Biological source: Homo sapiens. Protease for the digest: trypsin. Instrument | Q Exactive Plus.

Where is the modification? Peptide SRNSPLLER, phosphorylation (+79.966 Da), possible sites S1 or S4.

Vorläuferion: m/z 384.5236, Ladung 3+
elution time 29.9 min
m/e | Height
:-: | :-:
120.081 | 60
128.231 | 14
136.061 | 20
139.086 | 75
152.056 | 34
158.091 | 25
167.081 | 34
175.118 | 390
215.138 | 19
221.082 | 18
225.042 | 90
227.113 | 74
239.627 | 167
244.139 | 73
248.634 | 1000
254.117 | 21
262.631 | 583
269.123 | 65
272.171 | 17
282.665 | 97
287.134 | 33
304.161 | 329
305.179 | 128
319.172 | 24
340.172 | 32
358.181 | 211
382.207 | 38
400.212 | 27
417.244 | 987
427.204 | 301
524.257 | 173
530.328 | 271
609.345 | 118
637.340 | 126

site: S4 | peptide: SRNS[Phospho]PLLER. Looking at b2 at 244.139 and b3 at 358.181, the match is with S4, not with S1.

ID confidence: near certain
Peak annotations:
ion	m/z
y1-NH3	158.091
y1	175.118
b2-NH3	227.113
b2	244.139
b5-H3PO4++	262.631
y2-NH3	287.134
y2	304.161
b6-H3PO4++	319.172
b3-H2O	340.172
b3	358.181
y3	417.244
b4-H3PO4	427.204
b5-H3PO4	524.257
y4	530.328
b6-H3PO4	637.340